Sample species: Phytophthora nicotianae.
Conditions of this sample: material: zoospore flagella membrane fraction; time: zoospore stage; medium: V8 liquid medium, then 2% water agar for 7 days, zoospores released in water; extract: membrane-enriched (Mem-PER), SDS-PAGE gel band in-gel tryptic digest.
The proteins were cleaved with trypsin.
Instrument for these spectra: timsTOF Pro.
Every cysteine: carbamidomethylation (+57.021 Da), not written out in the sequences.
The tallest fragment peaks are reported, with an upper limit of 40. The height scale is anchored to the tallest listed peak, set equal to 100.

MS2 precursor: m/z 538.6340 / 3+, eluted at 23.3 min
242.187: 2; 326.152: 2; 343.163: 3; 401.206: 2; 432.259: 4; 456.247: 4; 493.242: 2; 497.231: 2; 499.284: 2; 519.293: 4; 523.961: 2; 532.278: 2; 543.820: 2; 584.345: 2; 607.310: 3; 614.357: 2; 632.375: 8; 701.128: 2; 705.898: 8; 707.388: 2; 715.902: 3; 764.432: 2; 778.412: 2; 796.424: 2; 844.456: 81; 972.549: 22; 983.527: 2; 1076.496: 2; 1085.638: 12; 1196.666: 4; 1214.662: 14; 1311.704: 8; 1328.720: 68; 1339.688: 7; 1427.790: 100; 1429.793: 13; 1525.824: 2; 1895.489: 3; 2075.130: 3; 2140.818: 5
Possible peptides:
  SVVNELKPDISGTVR: 99%
Mods: none
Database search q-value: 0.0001
Precursor neutral mass: 1612.880 Da
Order not shown by the fragments: S1-V2, N4-E5, P8-D9, G12-R15
Matched peaks:
242.187: 2 "internal-LK"; 326.152: 2 "none"; 343.163: 3 "internal-VNE"; 401.206: 2 "none"; 432.259: 4 "y4"; 456.247: 4 "internal-VNEL"; 493.242: 2 "none"; 497.231: 2 "none"; 499.284: 2 "none"; 519.293: 4 "y5"; 523.961: 2 "none"; 532.278: 2 "none"; 543.820: 2 "none"; 584.345: 2 "none"; 607.310: 3 "none"; 614.357: 2 "y6-H2O"; 632.375: 8 "y6"; 701.128: 2 "none"; 705.898: 8 "none"; 707.388: 2 "none"; 715.902: 3 "none"; 764.432: 2 "none"; 778.412: 2 "none"; 796.424: 2 "none"; 844.456: 81 "y8"; 972.549: 22 "y9"; 983.527: 2 "none"; 1076.496: 2 "none"; 1085.638: 12 "y10"; 1196.666: 4 "y11-H2O"; 1214.662: 14 "none"; 1311.704: 8 "y12-NH3"; 1328.720: 68 "y12"; 1339.688: 7 "none"; 1427.790: 100 "y13"; 1429.793: 13 "none"; 1525.824: 2 "none"; 1895.489: 3 "none"; 2075.130: 3 "none"; 2140.818: 5 "none"